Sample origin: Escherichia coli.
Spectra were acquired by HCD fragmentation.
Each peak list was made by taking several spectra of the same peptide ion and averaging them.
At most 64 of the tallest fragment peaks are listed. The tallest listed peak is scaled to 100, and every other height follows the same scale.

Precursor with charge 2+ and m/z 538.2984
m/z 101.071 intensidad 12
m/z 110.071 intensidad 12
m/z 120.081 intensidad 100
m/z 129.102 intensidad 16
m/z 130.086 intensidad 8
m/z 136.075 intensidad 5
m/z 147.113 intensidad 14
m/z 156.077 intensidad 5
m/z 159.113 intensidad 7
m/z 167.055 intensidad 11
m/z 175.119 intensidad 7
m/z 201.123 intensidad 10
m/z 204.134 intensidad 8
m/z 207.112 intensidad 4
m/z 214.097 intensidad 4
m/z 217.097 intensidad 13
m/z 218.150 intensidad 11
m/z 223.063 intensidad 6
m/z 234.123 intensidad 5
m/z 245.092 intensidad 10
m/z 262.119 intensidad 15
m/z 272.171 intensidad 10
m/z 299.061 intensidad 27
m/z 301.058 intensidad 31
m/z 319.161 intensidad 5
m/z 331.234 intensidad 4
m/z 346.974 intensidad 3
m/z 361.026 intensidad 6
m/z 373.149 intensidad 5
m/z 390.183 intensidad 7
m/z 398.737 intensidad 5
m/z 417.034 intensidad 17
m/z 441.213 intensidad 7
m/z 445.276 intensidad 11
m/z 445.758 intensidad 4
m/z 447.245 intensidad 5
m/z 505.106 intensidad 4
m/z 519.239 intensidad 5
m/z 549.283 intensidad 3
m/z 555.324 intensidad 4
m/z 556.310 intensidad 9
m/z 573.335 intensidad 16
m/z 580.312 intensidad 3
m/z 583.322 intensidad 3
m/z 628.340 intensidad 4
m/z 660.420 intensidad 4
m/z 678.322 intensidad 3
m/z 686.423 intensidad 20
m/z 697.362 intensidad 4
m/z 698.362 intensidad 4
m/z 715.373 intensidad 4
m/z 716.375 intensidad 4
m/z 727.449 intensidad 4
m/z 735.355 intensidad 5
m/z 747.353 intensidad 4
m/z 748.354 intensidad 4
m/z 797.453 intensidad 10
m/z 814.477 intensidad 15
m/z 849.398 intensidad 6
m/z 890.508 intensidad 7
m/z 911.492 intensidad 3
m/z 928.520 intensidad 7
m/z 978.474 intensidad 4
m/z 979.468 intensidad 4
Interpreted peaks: 147.113 -> y1 +K, 218.150 -> y2 +A, 331.234 -> y3 +L, 445.276 -> y4 +N, 573.335 -> y5 +Q, 686.423 -> y6 +L, 814.477 -> y7 +Q, 928.520 -> y8 +N, 262.119 -> b2 +FN, 129.102 -> y1-H2O, 130.086 -> y1-NH3, 201.123 -> y2-NH3, 556.310 -> y5-NH3, 797.453 -> y7-NH3, 245.092 -> b2-NH3, 373.149 -> b3-NH3, 234.123 -> a2, 101.071 -> immonium Q, 120.081 -> immonium F
Proposed peptide: FNQLQNLAK
Match probability: 0.99
Molecular formula: C48H78N14O14 | Calculated monoisotopic mass: 1074.5822 Da | Explained intensity: 50% | Bond coverage: 8 of 8 | Stretches of unproven order: none